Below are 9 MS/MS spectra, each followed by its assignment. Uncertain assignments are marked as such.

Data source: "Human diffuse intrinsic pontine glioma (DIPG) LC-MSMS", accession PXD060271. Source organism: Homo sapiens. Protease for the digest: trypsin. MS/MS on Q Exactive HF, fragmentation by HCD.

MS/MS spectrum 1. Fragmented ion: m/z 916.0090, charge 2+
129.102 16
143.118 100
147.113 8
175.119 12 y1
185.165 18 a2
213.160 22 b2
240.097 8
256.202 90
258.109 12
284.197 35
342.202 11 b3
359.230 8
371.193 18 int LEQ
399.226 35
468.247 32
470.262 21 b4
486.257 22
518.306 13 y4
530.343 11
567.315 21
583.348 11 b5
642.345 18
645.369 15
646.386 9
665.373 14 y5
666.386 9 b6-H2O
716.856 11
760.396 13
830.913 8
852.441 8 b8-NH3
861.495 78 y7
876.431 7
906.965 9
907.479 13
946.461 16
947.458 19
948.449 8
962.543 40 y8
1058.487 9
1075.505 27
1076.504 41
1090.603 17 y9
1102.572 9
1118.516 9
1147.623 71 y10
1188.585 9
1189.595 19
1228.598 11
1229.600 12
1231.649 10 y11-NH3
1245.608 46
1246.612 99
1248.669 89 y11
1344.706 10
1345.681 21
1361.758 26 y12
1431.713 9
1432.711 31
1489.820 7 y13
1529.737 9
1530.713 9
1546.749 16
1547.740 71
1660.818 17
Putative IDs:
1. VLEQLTGQTPVFSK[+57.0215]AR, 70%

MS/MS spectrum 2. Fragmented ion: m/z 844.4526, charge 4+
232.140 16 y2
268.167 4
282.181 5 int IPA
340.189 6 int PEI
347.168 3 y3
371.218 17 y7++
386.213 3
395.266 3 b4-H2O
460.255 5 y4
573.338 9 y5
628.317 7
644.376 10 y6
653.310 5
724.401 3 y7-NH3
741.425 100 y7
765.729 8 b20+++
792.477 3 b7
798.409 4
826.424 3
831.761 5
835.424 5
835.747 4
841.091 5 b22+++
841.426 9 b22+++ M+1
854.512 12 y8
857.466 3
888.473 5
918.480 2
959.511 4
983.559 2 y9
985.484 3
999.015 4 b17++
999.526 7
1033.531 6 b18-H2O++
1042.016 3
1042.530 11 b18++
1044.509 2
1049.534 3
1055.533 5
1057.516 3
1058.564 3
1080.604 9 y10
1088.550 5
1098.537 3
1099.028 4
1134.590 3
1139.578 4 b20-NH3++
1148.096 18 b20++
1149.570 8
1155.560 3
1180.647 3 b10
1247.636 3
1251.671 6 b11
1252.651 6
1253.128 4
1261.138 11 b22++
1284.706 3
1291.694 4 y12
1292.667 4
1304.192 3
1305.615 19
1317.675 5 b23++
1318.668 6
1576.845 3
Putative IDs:
1. VLLSLEHGLW[+31.9898]APNLHFHSPNPEIPALLDGR, 35%

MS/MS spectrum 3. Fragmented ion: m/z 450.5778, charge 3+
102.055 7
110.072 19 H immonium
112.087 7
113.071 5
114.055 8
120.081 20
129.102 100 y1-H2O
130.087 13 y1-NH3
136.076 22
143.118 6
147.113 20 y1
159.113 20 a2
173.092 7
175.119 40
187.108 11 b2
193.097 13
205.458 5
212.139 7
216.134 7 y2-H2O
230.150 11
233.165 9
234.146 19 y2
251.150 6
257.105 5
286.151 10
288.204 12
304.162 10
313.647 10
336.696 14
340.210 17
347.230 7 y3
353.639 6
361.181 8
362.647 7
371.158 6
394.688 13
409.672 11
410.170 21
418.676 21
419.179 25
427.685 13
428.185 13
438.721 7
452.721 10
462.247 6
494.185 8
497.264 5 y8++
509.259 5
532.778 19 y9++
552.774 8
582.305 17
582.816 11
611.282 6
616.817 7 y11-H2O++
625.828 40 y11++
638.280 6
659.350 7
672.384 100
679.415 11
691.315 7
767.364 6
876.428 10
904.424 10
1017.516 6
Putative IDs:
1. VSVADH[+57.0215]SLHLSK, 30%
2. VSVADHSLH[+57.0215]LSK, 30%
3. VSVAD[+57.0215]HSLHLSK, 5%

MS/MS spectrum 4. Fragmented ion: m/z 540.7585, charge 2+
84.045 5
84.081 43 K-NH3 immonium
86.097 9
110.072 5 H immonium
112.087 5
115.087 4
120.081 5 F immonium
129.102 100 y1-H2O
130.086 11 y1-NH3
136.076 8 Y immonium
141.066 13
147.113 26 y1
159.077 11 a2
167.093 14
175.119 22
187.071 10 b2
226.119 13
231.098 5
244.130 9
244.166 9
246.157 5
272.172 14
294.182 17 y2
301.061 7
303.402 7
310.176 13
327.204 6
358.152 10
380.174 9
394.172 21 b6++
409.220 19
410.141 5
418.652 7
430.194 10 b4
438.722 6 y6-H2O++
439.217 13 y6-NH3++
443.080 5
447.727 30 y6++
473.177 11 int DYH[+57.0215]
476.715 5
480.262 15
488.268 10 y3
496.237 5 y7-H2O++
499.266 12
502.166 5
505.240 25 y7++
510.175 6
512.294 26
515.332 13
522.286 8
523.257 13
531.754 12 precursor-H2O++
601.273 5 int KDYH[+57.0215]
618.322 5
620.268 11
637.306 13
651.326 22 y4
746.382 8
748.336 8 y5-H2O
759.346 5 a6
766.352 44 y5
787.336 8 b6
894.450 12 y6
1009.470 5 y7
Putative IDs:
1. ADKDYH[+57.0215]FK, 90%
Elemental formula: C49H69N13O15; Monoisotopic mass: 1079.5036 Da; Bond coverage: 7 of 7; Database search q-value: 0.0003; Source protein: Nucleophosmin (NPM1, P06748); Residues the ladder does not order: none

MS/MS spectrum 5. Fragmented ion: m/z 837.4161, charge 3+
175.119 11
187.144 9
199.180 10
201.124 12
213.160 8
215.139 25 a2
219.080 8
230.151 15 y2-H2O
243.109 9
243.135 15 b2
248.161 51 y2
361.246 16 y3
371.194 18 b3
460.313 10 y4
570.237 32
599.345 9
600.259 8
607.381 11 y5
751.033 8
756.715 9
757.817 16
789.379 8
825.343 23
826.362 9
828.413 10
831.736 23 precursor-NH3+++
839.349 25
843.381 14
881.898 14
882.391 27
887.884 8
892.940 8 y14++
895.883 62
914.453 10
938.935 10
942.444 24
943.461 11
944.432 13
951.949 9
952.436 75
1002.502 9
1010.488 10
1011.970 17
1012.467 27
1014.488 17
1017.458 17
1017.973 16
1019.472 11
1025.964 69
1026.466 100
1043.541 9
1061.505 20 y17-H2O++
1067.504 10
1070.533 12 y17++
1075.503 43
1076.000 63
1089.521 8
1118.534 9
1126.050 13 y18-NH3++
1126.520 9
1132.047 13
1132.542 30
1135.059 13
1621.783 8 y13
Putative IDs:
1. LEQLNQYPDFNNYLIFVLTK, carrying a calcium ion in place of two protons (+37.947 Da) at an undetermined site, 40%

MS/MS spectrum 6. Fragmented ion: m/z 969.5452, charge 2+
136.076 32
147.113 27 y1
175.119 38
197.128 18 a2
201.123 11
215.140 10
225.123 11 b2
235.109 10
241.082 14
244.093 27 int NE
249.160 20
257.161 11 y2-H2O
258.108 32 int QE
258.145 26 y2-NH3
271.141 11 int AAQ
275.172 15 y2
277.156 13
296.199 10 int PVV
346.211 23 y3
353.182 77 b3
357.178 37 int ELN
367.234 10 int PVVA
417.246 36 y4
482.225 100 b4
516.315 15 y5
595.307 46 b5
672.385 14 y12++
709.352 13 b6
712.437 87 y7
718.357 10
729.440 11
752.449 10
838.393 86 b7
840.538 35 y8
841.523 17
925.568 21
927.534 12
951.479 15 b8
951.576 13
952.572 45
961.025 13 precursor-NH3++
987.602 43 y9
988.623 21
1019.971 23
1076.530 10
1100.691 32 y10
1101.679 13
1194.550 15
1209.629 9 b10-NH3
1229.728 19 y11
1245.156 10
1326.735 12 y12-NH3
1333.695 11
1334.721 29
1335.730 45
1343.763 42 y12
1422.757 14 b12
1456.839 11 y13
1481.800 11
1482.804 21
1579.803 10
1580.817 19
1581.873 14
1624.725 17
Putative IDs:
1. [-18.0106]-ELQELNELFKPVVAAQK, 75%

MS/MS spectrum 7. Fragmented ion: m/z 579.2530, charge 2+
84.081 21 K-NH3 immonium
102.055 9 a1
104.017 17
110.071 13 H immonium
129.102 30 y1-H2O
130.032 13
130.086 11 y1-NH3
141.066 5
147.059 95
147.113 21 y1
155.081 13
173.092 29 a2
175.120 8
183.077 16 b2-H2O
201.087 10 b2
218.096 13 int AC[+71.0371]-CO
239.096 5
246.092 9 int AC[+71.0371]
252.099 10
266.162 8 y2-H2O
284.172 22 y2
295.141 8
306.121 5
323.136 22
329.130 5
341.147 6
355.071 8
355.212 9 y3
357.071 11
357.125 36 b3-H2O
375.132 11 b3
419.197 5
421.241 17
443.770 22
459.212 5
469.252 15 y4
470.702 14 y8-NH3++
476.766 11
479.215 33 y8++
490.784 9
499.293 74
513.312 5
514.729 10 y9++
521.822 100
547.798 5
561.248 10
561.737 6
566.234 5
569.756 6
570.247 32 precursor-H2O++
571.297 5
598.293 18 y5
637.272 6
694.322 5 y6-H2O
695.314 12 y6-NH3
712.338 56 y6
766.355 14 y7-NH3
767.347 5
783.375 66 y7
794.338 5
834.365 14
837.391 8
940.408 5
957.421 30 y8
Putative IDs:
1. EAC[+71.0371]ANENAHK, 90%
Elemental formula: C45H72N16O18S; Monoisotopic mass: 1156.4931 Da; Bond coverage: 9 of 9; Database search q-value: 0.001; Source protein: RNA-binding protein FXR1 (FXR1, P51114); Residues the ladder does not order: none

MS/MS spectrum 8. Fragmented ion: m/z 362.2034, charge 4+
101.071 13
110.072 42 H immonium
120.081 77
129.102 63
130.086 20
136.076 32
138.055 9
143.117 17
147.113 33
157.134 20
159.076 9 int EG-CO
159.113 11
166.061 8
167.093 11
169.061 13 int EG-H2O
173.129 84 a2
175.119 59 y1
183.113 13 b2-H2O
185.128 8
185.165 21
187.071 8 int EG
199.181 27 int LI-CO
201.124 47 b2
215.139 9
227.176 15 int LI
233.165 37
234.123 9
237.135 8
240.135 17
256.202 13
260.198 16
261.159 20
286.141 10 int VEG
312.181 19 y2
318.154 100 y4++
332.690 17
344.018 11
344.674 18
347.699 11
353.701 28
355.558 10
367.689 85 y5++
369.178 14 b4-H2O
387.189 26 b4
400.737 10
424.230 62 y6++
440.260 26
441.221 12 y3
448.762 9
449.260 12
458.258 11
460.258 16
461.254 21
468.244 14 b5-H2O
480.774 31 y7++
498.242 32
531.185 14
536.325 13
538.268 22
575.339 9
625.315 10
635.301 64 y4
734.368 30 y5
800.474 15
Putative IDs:
1. TVEGVLIVH[+57.0215]EHR, 50%
2. TVEGVLIVHE[+57.0215]HR, 20%

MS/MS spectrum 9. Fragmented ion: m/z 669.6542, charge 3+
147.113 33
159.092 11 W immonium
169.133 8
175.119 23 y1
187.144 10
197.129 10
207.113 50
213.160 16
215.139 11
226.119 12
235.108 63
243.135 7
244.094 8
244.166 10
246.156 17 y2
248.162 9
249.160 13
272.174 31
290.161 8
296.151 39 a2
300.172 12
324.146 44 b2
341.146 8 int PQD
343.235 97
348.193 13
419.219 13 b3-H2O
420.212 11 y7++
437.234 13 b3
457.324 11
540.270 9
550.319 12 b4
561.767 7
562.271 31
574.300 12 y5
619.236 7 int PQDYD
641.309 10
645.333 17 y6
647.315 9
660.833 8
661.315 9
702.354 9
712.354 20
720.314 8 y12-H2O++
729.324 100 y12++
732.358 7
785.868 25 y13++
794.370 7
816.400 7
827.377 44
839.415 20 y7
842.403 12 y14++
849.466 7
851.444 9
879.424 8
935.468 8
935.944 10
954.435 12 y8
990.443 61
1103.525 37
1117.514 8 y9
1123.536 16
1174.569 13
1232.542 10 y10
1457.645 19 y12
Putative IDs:
1. HWILPQDYDH[+57.0215]AQAEAR, 75%